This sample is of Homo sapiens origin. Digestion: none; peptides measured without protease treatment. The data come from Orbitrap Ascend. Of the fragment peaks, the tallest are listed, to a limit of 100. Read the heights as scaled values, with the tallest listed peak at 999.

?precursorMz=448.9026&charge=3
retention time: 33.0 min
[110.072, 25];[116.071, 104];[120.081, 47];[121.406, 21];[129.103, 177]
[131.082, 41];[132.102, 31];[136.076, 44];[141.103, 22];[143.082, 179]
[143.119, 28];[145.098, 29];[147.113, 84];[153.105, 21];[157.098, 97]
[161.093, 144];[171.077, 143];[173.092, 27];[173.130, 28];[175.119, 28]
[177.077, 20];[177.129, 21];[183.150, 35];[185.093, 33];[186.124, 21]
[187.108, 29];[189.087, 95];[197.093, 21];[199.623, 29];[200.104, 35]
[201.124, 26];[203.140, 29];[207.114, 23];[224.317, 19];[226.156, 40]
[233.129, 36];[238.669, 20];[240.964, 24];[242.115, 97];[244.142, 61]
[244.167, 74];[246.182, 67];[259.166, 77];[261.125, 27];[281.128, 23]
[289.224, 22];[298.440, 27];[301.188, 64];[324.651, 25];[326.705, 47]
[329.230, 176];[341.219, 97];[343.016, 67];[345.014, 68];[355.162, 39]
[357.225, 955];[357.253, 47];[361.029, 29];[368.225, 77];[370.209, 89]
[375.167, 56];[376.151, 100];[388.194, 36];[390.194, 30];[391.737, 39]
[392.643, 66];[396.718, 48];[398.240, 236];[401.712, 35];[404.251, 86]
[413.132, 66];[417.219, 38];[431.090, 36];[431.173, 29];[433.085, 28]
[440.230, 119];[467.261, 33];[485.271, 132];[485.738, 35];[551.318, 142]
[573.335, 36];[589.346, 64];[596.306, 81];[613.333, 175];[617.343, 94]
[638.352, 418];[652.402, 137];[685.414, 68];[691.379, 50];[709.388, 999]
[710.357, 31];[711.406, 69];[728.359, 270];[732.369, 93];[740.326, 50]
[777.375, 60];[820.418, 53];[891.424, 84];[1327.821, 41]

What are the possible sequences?
RSIPYDQSPGPK, 99%

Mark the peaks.
y1 +K (147.113), y2 +P (244.167), y3 +G (301.188), y4 +P (398.240), y4++ (199.623), y5 +S (485.271), y6 +Q (613.333), y7 +D (728.359), y8 +Y (891.424), b2 +RS (244.142), b3 +I (357.225), b5 +PY (617.343), b6 +D (732.369), y1-H2O (129.103), y2-H2O (226.156), y5-H2O (467.261), y6-NH3 (596.306), y9-H2O++ (485.738), a3 (329.230), a5 (589.346), int SPG (242.115), int PYD (376.151), imm(Y) (136.076)

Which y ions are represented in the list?
y1, y2, y3, y4, y5, y6, y7 and y8.

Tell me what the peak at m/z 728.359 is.
m/z 728.359 is labelled y7, which refers to the last 7 residues (DQSPGPK), charge 1+.

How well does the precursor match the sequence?
The calculated m/z equals 448.9017; accordingly, the error equals +1.9 ppm.